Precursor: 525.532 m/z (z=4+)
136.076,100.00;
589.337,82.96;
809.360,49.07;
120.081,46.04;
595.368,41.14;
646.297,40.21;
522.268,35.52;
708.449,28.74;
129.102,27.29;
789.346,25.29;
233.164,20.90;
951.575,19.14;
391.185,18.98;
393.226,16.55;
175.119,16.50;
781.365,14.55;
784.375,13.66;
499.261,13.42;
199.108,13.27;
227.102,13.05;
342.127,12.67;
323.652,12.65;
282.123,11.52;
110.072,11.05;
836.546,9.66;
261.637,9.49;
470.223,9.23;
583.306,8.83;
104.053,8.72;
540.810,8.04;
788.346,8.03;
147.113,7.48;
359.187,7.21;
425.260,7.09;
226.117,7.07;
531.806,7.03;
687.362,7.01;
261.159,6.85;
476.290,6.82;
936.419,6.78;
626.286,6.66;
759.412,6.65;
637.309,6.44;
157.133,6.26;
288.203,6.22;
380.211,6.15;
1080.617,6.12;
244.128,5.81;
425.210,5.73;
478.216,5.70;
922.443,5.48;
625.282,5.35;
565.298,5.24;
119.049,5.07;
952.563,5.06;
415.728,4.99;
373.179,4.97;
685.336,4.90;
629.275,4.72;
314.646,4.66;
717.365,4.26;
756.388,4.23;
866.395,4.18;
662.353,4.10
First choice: QRVDM(+15.99)YLPEDKIGLHLR - 0.99
PTMs: oxidation on M5
Chemical formula: C92H151N27O27S
Monoisotopic mass: 2098.0993 Da
Share of listed intensity explained: 63%
Residues the ladder does not order: Q1-D4, G13-L14
Ion assignments:
136.076,100.00 imm. Y;
589.337,82.96 y10++;
809.360,49.07 b6+;
120.081,46.04 n/a;
595.368,41.14 y5+;
646.297,40.21 b5+;
522.268,35.52 n/a;
708.449,28.74 y6+;
129.102,27.29 n/a;
789.346,25.29 n/a;
233.164,20.90 n/a;
951.575,19.14 y8+;
391.185,18.98 n/a;
393.226,16.55 y10+++;
175.119,16.50 y1+;
781.365,14.55 a6+;
784.375,13.66 n/a;
499.261,13.42 b4+;
199.108,13.27 int(PE-CO);
227.102,13.05 int(PE);
342.127,12.67 int(PED);
323.652,12.65 b5++;
282.123,11.52 n/a;
110.072,11.05 imm. H;
836.546,9.66 y7+;
261.637,9.49 n/a;
470.223,9.23 int(PEDK);
583.306,8.83 int(PEDKI);
104.053,8.72 imm. M;
540.810,8.04 y9++;
788.346,8.03 n/a;
147.113,7.48 n/a;
359.187,7.21 n/a;
425.260,7.09 y3+;
226.117,7.07 n/a;
531.806,7.03 y9-H2O++;
687.362,7.01 n/a;
261.159,6.85 y4-NH3++;
476.290,6.82 y8++;
936.419,6.78 n/a;
626.286,6.66 n/a;
759.412,6.65 n/a;
637.309,6.44 n/a;
157.133,6.26 n/a;
288.203,6.22 y2+;
380.211,6.15 n/a;
1080.617,6.12 y9+;
244.128,5.81 int(DK);
425.210,5.73 n/a;
478.216,5.70 n/a;
922.443,5.48 b7+;
625.282,5.35 n/a;
565.298,5.24 n/a;
119.049,5.07 n/a;
952.563,5.06 n/a;
415.728,4.99 n/a;
373.179,4.97 n/a;
685.336,4.90 n/a;
629.275,4.72 b5-NH3+;
314.646,4.66 b5-H2O++;
717.365,4.26 n/a;
756.388,4.23 n/a;
866.395,4.18 n/a;
662.353,4.10 n/a
Another precursor seems to contribute: LFYFSDEK (2+, m/z 524.75): y1+ 147.11, y3+ 391.19, y4+ 478.22, y5+ 625.28, y6+ 788.35

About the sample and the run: The sample is from Mus musculus. Sample details: genotype: wild type; material: intestine; extract: integral membrane fraction (carbonate-extracted); time: adult. Peptides were generated by digestion with trypsin.